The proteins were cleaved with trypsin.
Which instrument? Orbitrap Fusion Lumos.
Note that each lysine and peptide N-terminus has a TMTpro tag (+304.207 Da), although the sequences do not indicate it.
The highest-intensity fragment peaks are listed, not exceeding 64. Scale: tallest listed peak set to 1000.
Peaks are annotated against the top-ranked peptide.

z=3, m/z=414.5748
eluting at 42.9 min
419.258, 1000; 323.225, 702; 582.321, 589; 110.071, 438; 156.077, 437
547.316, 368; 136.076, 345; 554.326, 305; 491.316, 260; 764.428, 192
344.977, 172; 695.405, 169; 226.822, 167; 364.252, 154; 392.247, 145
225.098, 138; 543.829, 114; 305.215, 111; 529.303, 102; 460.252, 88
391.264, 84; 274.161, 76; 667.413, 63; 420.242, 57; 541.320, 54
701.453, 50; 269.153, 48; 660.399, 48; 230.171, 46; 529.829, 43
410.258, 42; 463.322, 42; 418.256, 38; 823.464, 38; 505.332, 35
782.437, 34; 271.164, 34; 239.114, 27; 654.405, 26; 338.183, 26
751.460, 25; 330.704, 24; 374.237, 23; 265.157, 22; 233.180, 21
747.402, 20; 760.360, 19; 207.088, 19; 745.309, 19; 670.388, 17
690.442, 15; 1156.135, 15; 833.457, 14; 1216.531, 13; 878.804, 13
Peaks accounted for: 136.076: immonium Y; 305.215: intact tag; 391.264: a1; 419.258: b1; 529.303: b2-H2O; 547.316: b2; 582.321: y5; 660.399: b3; 695.405: y6; 823.464: b4
Peptide candidates:
1) NQIYISTV [70%]